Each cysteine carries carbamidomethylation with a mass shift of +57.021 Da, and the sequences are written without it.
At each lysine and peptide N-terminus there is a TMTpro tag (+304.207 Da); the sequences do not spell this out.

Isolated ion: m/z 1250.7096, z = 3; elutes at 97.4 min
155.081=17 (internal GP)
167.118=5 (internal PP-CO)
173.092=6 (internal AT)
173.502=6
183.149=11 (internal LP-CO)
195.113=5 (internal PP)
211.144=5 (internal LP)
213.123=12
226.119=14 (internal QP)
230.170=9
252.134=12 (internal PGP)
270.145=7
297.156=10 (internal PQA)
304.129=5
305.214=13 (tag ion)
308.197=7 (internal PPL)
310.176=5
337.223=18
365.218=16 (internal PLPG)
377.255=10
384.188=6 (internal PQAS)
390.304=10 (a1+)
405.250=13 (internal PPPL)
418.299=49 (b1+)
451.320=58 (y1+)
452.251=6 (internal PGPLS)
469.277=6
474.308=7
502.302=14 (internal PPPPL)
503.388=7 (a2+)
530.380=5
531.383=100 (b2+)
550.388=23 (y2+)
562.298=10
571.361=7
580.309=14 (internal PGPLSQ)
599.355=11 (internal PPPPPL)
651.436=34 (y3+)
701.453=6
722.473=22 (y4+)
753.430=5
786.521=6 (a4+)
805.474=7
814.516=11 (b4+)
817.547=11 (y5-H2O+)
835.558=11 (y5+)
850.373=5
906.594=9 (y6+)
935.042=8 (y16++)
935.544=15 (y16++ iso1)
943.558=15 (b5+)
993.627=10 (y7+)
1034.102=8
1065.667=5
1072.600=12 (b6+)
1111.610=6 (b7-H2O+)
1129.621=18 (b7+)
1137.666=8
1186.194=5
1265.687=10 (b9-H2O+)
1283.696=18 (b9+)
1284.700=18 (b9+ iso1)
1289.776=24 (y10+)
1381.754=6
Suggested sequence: LLPWEEGPGPPPPPLPGPLSQPQASALATVK (prob. 0.99)
Modified residues: only the fixed ones
Elemental formula: C163[13C]14H279N37[15N]4O47
Monoisotopic mass: 3749.1053 Da
Precursor error: +0.4 ppm
Intensity explained: 81%
Cleavages seen: 16 of 30
Source protein: SH3 and multiple ankyrin repeat domains protein 1 (Shank1, Q9WV48)

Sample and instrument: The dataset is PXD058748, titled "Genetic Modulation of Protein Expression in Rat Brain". The biological source of the sample is Rattus norvegicus. Conditions of this sample: material: whole brain. Protease: trypsin. Setup: Orbitrap Fusion, HCD.